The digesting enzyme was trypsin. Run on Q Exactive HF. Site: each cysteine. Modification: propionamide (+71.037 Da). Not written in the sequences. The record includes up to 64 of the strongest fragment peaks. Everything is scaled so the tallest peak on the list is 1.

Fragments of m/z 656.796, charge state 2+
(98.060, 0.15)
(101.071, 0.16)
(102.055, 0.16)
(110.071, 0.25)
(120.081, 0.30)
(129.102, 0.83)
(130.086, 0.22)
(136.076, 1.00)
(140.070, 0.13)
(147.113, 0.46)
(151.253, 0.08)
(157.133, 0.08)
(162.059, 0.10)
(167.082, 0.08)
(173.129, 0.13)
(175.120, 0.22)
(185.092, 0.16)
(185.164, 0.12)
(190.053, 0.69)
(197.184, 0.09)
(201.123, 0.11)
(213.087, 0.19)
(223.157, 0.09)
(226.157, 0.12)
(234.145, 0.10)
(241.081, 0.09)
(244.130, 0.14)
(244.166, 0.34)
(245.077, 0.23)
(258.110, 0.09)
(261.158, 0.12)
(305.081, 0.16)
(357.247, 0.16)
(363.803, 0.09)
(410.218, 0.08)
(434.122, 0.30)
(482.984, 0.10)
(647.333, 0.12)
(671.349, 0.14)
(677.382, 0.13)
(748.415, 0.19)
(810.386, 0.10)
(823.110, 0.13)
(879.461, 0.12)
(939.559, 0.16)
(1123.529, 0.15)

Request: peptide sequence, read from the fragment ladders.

The precursor at m/z 656.796 with charge 2+ has a neutral mass of 1311.577 Da.

y series | from C-terminus | start H2O + H+ (19.018):
y1 147.113: +128.095 = K
y2 234.145: +87.032 = S
y? 677.382: +443.237 = residues not identified by this step
y? 748.415: +71.033 = A
y? 879.461: +131.046 = M
y? 1123.529: +244.068 = maybe D + E; order not shown
Gap from the last y ion to MH+: 189.06 = M(+15.99) with the terminal +42.01

b ladder (N-terminus first), start = proton (1.007):
b1 190.053: +189.046 = M(+15.99) with the terminal +42.01
b2 305.081: +115.028 = D
b3 434.122: +129.041 = E

The steps fix (+42.01)-M(+15.99)DEMA[443.237 Da]SK, where a mass stands for residues that they leave open.

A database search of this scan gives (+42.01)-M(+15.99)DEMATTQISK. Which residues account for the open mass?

TTQI weighs 443.238, for the gap of 443.237.
The peptide's calculated mass is 1311.569 Da.

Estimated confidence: 90%
Annotation: y1-H2O = 129.102, b1 = 190.053, y1 = 147.113, b3 = 434.122, y1-NH3 = 130.086, y7 = 748.415, E immonium = 102.055, b2 = 305.081, Q immonium = 101.071, y10 = 1123.529, y6 = 677.382, y8 = 879.461, y2 = 234.145, a1 = 162.059, b2-CH4SO = 241.081